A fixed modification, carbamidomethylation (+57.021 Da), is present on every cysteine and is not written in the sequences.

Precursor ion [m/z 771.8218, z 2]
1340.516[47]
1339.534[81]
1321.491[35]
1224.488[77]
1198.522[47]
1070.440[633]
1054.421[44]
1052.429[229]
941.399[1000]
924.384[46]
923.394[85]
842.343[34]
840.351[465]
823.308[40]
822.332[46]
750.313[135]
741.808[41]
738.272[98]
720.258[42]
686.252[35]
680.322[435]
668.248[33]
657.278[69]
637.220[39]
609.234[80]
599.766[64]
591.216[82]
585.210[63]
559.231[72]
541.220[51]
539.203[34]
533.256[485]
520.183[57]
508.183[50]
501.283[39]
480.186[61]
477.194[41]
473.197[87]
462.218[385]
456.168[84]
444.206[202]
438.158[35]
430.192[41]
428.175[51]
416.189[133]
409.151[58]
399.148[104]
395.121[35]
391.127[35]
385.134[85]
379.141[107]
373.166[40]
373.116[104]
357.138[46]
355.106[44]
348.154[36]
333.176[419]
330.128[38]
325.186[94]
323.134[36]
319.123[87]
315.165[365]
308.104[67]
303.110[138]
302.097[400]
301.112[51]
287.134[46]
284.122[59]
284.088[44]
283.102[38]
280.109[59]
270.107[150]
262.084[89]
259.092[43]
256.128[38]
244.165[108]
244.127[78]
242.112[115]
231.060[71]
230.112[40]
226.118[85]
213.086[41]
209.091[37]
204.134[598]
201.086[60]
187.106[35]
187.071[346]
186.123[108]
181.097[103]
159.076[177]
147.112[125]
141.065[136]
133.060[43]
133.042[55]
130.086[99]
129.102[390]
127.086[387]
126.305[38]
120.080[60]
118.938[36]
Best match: ADDK[+43.0058]ETCFAEEGK
Est. probability: 0.90
Not ruled out: none
Theoretical neutral mass: 1541.6304 Da; Error: -0.9 ppm; Intensity explained: 68%; Bonds covered: 11 of 12; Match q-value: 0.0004; Protein: Albumin (ALB, P02768); Measured neutral mass: 1541.629 Da; Order not fixed by the main ion series: A1-D2
Peaks accounted for: 941.399 y8, 1070.440 y9, 204.134 y2, 533.256 y5, 840.351 y7, 680.322 y6, 333.176 y3, 302.097 b3, 129.102 y1-H2O, 462.218 y4, 315.165 y3-H2O, 187.071 b2, 1052.429 y9-H2O, 444.206 y4-H2O, 159.076 a2, 147.112 y1, 186.123 y2-H2O, 379.141 int CFA, 373.116 int ETC-H2O, 130.086 y1-NH3, 262.084 int TC, 473.197 b4, 923.394 y8-H2O, 456.168 b4-NH3, 231.060 int DD, 308.104 int CF, 585.210 b5-NH3, 480.186 int TCFA, 201.086 int AE, 120.080 immonium F, 280.109 int CF-CO, 409.151 int TCF, 133.042 immonium C(cam), 541.220 b9(2+), 508.183 int CFAE, 287.134 int DK[+43.0058], 284.088 b3-H2O, 259.092 int EE, 477.194 int FAEE, 330.128 int AEE, 348.154 int FAE, 1321.491 b11-H2O, 187.106 y2-NH3, 391.127 int ETC

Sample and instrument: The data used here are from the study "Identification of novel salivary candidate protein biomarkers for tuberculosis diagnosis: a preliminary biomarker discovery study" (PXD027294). Sample: Homo sapiens. Sample conditions: material: saliva. The protease used was trypsin. Setup: Q Exactive, HCD.